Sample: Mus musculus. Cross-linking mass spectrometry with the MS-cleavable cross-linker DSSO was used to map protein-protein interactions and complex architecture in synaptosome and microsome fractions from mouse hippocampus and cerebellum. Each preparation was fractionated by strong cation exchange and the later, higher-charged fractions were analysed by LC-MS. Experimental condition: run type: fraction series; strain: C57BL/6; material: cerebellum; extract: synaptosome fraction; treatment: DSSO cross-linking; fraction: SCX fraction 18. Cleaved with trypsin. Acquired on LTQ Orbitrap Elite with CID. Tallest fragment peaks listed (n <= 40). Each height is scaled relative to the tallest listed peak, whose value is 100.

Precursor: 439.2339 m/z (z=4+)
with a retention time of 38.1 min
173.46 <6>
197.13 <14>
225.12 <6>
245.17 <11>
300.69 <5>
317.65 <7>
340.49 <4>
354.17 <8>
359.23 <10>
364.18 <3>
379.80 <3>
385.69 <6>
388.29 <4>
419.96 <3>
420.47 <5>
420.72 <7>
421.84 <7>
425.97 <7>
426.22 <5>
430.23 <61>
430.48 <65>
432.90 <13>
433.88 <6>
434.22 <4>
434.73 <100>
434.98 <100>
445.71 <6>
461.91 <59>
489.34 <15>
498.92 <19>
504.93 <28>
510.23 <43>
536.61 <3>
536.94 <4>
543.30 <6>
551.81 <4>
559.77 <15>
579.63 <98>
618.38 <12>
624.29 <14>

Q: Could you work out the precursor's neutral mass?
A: M = (m/z − 1.00728) × 4 = 1752.906 Da.

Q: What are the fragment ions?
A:
225.12 → b2-NH3+
245.17 → y4++
300.69 → y5-H2O++
317.65 → b6-H2O++
354.17 → b3-NH3+
359.23 → y6++
388.29 → y3+
432.90 → y11+++
434.73 → parent-H2O++++
434.98 → parent-NH3++++
445.71 → b8-H2O++
461.91 → y12+++
489.34 → y4+
504.93 → y13+++
510.23 → b9-H2O++
536.61 → b14+++
536.94 → b14+++ isotope
543.30 → y9-NH3++
551.81 → y9++
559.77 → b10-H2O++
618.38 → y5+
624.29 → b11-H2O++

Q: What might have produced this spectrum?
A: {"QIESGHQQEVETLKK": 0.99}